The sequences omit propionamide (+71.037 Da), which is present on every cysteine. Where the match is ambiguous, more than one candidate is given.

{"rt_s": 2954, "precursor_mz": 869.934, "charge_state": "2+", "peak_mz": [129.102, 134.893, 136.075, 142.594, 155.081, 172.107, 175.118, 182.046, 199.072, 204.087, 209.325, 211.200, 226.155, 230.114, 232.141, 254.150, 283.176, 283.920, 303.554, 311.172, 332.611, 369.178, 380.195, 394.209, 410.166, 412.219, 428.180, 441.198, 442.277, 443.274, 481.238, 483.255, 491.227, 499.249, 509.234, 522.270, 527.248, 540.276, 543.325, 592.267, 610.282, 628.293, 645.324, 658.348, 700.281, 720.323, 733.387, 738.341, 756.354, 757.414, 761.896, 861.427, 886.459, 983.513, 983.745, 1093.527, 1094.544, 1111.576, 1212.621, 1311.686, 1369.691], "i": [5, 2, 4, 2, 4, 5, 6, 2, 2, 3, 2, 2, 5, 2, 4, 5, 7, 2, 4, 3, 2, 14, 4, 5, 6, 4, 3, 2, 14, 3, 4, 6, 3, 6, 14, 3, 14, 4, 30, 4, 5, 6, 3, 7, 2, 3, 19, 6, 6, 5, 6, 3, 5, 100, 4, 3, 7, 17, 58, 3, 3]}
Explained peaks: 983.51: y9 | 1212.62: y11 | 543.33: y5 | 733.39: y14(2+) | 1111.58: y10 | 509.23: b6-H2O | 442.28: y4 | 527.25: b6 | 658.35: y6 | 1094.54: y10-NH3 | 756.35: b8 | 738.34: b8-H2O | 761.90: y15(2+) | 175.12: y1 | 483.26: y9-H2O(2+) | 410.17: b5-H2O | 499.25: a6 | 628.29: b7 | 610.28: b7-H2O | 886.46: y8 | 254.15: internal PGV | 757.41: y7 | 232.14: y2 | 155.08: internal GP | 861.43: precursor-NH3(2+) | 311.17: internal GPGV | 1311.69: y12 | 428.18: b5 | 441.20: internal PEVD | 199.07: b2-H2O | 230.11: internal TQ
Best match: DTGPGVTQPEVDTPLGR - almost certain
Modified residues: none; Elemental formula: C73H119N21O28; Calculated monoisotopic mass: 1737.8533 Da; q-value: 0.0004; Measured neutral mass: 1737.853 Da; Specificity: one end was not made by the enzyme

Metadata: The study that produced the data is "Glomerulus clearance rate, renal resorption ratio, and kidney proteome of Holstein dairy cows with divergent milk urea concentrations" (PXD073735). The sample material stems from Bos taurus. Sample details: strain: German Holstein; material: kidney cortex and medulla; medium: total mixed ration, 15% crude protein. The sample was digested using trypsin. Data acquired on Q Exactive HF.